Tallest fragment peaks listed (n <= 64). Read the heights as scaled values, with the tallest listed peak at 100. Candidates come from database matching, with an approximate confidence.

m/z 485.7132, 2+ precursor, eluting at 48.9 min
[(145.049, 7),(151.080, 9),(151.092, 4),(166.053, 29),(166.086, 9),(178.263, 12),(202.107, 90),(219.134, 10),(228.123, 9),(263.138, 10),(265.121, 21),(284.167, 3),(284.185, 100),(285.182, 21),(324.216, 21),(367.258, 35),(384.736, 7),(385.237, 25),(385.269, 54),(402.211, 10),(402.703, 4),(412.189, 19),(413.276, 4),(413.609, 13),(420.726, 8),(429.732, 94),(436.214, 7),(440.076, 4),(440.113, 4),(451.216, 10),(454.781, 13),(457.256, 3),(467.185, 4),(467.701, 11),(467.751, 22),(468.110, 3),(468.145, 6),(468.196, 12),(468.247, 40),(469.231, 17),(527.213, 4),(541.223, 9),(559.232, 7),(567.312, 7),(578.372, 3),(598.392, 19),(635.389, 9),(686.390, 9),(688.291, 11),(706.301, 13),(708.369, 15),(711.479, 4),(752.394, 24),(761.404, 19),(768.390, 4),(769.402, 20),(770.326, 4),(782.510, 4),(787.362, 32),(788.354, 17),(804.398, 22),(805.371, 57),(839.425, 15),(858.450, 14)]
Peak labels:
| m/z | ion |
|---|---|
| 166.053 | y1+ |
| 265.121 | y2+ |
| 412.189 | y3+ |
| 527.213 | y4+ |
| 559.232 | b5+ |
| 706.301 | b6+ |
| 805.371 | b7+ |
| 541.223 | b5-H2O+ |
| 688.291 | b6-H2O+ |
| 787.362 | b7-H2O+ |
Call: EVTNDFVM[+15.9949]
Posterior probability: 99%
Molecular formula: C41H63N9O16S; Monoisotopic mass: 969.4113 Da; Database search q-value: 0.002; Protein: Large ribosomal subunit protein uL3 (RPL3, P39023); Location: 325-332; Protein's organism: Homo sapiens; Neutral mass: 969.412 Da; Residues whose order the peaks leave open: E1-N4

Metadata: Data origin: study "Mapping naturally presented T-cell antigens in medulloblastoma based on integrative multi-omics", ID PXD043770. The specimen is from Homo sapiens. Sample details: material: brain tumor tissue; clinical group: medulloblastoma; extract: HLA class I immunoprecipitation (W6/32). Keep in mind that nobody digested this sample with a protease before measuring it. Fragmentation by CID; spectra measured on Orbitrap Fusion Lumos.